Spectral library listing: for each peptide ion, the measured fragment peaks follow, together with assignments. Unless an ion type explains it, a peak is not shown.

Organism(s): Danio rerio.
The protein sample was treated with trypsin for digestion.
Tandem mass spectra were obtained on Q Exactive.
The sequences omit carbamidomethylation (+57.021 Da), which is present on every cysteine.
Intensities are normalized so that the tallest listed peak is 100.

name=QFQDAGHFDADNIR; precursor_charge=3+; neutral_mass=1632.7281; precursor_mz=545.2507
* 120.081|100 = Imm-F
* 167.093|8 = internal GH-CO
* 175.119|25 = y1
* 195.089|14 = internal GH
* 235.106|12 = internal FD-CO
* 248.140|11 = a2
* 258.124|13 = b2-H2O
* 259.107|14 = b2-NH3
* 263.102|12 = internal FD
* 381.150|9 = internal DAGH
* 383.667|12 = b7-H2O++
* 387.165|13 = b3-NH3
* 402.245|32 = y3
* 494.235|21 = y8++
* 501.208|12 = b4-H2O
* 517.274|10 = y4
* 522.749|10 = y9++
* 539.242|9 = parent-H2O+++
* 558.265|15 = y10++
* 588.310|41 = y5
* 615.779|19 = y11++
* 629.269|42 = b6-H2O
* 670.799|10 = y12-H2O++
* 671.295|29 = y12-NH3++
* 703.336|58 = y6
* 850.405|76 = y7
How sure: 0.99

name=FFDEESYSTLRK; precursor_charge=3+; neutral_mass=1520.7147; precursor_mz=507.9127
* 120.081|100 = Imm-F
* 129.102|12 = y1-H2O
* 130.086|6 = y1-NH3
* 136.075|20 = Imm-Y
* 147.112|10 = y1
* 187.144|23 = internal TL-CO
* 199.071|4 = internal ES-H2O
* 215.139|9 = internal TL
* 217.081|11 = internal ES
* 223.107|3 = internal SY-CO
* 235.107|5 = internal FD-CO
* 245.076|14 = internal DE
* 251.103|3 = internal SY
* 263.102|6 = internal FD
* 267.149|18 = a2
* 374.118|5 = internal DEE
* 416.298|3 = y3
* 483.258|4 = y8-H2O++
* 492.259|2 = y8++
* 517.345|6 = y4
* 547.777|4 = y9-H2O++
* 556.784|2 = y9++
* 604.379|19 = y5
* 614.294|7 = y10++
* 687.830|3 = y11++
* 767.438|11 = y6
* 854.469|17 = y7
* 983.513|8 = y8
* 1112.554|2 = y9
How sure: 0.99